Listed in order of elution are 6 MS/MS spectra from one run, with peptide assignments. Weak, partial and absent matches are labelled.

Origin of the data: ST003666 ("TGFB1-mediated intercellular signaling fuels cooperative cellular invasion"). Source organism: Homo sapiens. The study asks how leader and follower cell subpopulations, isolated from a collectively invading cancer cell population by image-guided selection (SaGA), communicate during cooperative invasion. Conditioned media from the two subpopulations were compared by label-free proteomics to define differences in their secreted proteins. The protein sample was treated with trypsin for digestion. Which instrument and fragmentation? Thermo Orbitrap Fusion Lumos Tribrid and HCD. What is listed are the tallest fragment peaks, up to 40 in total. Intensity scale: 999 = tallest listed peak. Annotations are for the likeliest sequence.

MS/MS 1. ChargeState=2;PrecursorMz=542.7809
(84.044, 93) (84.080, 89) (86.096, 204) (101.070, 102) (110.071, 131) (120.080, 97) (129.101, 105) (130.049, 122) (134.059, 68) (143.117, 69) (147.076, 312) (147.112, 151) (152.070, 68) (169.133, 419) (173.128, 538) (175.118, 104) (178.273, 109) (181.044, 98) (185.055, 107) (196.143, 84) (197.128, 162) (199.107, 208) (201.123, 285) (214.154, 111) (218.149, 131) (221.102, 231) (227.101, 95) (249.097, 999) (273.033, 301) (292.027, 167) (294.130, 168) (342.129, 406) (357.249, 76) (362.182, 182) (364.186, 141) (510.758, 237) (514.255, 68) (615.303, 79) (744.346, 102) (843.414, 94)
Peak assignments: 175.118: y1 | 514.255: y4 | 615.303: y5 | 744.346: y6 | 843.414: y7 | 101.070: a1 | 214.154: a2 | 84.044: Imm-E-H2O | 86.096: Imm-L/I | 110.071: Imm-H
Possible identities:
#1 QLVETHMAR (90%)
PTMs: none | Chemical formula: C45H77N15O14S | Calculated monoisotopic mass: 1083.5495 Da | Precursor mass error: -2.1 ppm | Protein match: Amyloid-beta precursor protein (APP, P05067) | Residues the ladder does not order: Q1-L2, H6-A8

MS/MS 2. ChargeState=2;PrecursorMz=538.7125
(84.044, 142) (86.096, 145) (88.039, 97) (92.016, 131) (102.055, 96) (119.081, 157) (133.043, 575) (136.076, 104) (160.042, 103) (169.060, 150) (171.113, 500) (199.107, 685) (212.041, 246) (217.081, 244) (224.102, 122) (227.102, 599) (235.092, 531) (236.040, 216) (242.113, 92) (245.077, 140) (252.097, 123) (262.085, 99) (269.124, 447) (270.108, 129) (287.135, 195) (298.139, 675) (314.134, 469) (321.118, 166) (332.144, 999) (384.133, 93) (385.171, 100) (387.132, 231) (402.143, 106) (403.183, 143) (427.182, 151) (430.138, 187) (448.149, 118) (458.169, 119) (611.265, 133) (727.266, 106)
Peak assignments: 235.092: y2 | 332.144: y3 | 403.183: y4 | 448.149: b4 | 217.081: y2-H2O | 314.134: y3-H2O | 385.171: y4-H2O | 611.265: y6-H2O | 169.060: b2-H2O | 270.108: b3-H2O | 430.138: b4-H2O | 727.266: b7-H2O | 102.055: a1 | 298.139: internal PEA | 387.132: internal C(cam)PE | 458.169: internal C(cam)PEA | 84.044: Imm-E-H2O | 88.039: Imm-D | 133.043: Imm-C(cam)
Possible identities:
#1 EGTC(cam)PEAPTD (90%)
PTMs: carbamidomethylation on C4 | Chemical formula: C42H65N11O20S | Calculated monoisotopic mass: 1075.4128 Da | Precursor mass error: -2.2 ppm | Protein match: Serotransferrin (TF, P02787) | Residues the ladder does not order: E1-C4, P5-E6, T9-D10

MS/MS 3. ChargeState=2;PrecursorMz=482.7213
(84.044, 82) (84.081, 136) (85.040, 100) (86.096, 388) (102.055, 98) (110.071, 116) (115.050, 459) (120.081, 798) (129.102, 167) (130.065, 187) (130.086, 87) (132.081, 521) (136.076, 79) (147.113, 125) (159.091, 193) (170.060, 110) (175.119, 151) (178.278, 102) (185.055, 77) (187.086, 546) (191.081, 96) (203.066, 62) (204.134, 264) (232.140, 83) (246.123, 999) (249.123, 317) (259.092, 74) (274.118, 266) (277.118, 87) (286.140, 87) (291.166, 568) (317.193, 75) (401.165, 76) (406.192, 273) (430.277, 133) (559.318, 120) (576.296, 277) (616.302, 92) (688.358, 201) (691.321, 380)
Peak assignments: 147.113: y1 | 204.134: y2 | 291.166: y3 | 406.192: y4 | 576.296: y6 | 691.321: y7 | 274.118: b2 | 129.102: y1-H2O | 130.086: y1-NH3 | 246.123: a2 | 185.055: internal DS-H2O | 203.066: internal DS | 286.140: internal DGL | 401.165: internal DGLD | 84.081: Imm-K-NH3 | 86.096: Imm-L/I | 159.091: Imm-W
Possible identities:
#1 SWDGLDSGK (99%)
PTMs: none | Chemical formula: C41H61N11O16 | Calculated monoisotopic mass: 963.4298 Da | Precursor mass error: -1.8 ppm | Protein match: Phosphatidylethanolamine-binding protein 1 (PEBP1, P30086) | Residues the ladder does not order: S1-W2, G4-L5

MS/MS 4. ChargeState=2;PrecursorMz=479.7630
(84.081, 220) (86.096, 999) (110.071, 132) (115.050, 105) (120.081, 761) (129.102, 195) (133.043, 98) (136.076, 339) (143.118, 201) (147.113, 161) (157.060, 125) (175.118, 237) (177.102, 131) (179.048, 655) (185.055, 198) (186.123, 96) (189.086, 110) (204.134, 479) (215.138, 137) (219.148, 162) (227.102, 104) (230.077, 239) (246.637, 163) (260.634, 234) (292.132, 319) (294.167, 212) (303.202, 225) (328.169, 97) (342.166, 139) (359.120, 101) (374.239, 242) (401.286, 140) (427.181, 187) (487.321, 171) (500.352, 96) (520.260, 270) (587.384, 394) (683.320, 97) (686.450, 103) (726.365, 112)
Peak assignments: 147.113: y1 | 204.134: y2 | 303.202: y3 | 374.239: y4 | 487.321: y5 | 230.077: b2 | 359.120: b3 | 129.102: y1-H2O | 186.123: y2-H2O | 84.081: Imm-K-NH3 | 86.096: Imm-L/I
Possible identities:
#1 NN(deam)ELIAVGK (80%)
#2 N(deam)NELIAVGK (15%)
Protein match: CCN family member 1 (CCN1, O00622)

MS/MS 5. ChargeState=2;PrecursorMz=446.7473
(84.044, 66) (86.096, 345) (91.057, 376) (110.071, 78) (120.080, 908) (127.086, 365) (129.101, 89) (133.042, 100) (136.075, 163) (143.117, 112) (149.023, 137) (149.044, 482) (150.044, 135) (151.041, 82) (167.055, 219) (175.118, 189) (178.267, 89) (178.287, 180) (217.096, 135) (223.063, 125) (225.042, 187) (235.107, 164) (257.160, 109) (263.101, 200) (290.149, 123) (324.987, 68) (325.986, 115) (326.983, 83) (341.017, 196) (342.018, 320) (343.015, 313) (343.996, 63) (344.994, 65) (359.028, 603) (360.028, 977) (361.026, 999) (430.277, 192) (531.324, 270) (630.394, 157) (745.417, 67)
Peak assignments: 175.118: y1 | 430.277: y4 | 531.324: y5 | 630.394: y6 | 745.417: y7 | 263.101: b2 | 257.160: y2-NH3 | 235.107: a2 | 120.080: Imm-F
Possible identities:
#1 FDVTGVVR (99%)
PTMs: none | Chemical formula: C40H65N11O12 | Calculated monoisotopic mass: 891.4814 Da | Precursor mass error: -1.5 ppm | Protein match: Transforming growth factor beta-1 proprotein (TGFB1, P01137) | Residues the ladder does not order: G5-V7

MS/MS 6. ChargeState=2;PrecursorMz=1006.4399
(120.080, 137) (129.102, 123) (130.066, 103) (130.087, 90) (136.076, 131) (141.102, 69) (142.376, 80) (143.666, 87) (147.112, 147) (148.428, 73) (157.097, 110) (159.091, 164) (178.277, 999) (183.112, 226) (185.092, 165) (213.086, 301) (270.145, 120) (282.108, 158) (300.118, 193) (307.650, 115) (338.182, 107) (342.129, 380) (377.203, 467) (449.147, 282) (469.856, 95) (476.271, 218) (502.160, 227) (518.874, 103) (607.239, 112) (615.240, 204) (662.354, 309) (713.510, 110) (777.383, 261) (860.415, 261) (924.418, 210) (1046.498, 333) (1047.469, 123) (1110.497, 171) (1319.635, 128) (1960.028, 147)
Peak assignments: 147.112: y1 | 377.203: y3 | 476.271: y4 | 662.354: y5 | 777.383: y6 | 924.418: y7 | 1110.497: y8 | 129.102: y1-H2O | 130.087: y1-NH3 | 860.415: y7-CH4SO | 1046.498: y8-CH4SO | 183.112: b2-H2O | 270.145: b3-H2O | 282.108: internal SPD-H2O | 300.118: internal SPD | 342.129: internal PDE | 449.147: internal WM(ox)D | 502.160: internal PDEC(cam) | 607.239: internal C(cam)LWM(ox) | 159.091: Imm-W
Possible identities:
#1 ISSPDEC(cam)LWM(ox)DWVTEK (90%)
PTMs: carbamidomethylation on C7 and oxidation on M10 | Chemical formula: C88H130N20O30S2 | Calculated monoisotopic mass: 2010.8703 Da | Precursor mass error: -2.5 ppm | Protein match: Metalloproteinase inhibitor 2 (TIMP2, P16035) | Residues the ladder does not order: I1-L8, T14-E15